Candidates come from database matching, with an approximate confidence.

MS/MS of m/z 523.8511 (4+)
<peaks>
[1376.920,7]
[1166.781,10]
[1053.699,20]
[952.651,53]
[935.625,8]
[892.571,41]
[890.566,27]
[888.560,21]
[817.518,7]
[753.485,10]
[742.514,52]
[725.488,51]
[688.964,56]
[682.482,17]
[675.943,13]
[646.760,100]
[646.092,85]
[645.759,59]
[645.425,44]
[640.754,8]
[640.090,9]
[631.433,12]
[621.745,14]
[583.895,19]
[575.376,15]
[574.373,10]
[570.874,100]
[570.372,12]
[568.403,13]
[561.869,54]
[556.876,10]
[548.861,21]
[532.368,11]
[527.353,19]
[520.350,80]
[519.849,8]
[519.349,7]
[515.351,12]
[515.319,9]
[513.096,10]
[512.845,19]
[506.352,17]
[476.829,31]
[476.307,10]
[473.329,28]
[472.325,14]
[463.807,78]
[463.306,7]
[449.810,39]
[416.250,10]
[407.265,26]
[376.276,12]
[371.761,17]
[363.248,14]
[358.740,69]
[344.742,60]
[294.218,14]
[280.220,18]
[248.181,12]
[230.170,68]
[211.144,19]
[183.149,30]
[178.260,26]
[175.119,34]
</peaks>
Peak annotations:
mz,ion
175.119,y1
742.514,y4
371.761,y4(2+)
952.651,y6
476.829,y6(2+)
1053.699,y7
527.353,y7(2+)
1166.781,y8
583.895,y8(2+)
1376.920,y10
688.964,y10(2+)
753.485,y11(2+)
294.218,b1(2+)
358.740,b2(2+)
407.265,b3(2+)
463.807,b4(2+)
520.350,b5(2+)
570.874,b6(2+)
675.943,b8(2+)
640.090,b11(3+)
515.351,y2-NH3
725.488,y4-NH3
363.248,y4-NH3(2+)
935.625,y6-NH3
575.376,y8-NH3(2+)
631.433,y9-H2O(2+)
561.869,b6-H2O(2+)
519.349,parent-H2O(4+)
183.149,internal PL-CO
211.144,internal PL
568.403,internal PIK[+229.1629]
230.170,intact tag
Match: [+229.1629]-K[+229.1629]EPLLTPIPIK[+229.1629]R (confident, 99%)
Modifications: a TMT 6/10/11-plex tag on the N-terminus, a TMT 6/10/11-plex tag on K1 and a TMT 6/10/11-plex tag on K11; Elemental formula: C90[13C]12H177N20[15N]3O22; Intensity explained: 56%; Bonds covered: 8 of 11; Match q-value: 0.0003; Neutral mass: 2091.375 Da; Residues the ladder does not order: P7-I8, P9-K11

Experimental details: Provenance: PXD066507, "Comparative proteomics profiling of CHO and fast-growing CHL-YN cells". Sample from Cricetulus griseus. Experimental condition: tmt channels: CHO-K1-IgG cells, CHL-YN-IgG cells, lung tissue (triplicates); fraction: 23. The digestion used trypsin. Precursors were fragmented using HCD; instrument: Orbitrap Fusion Lumos.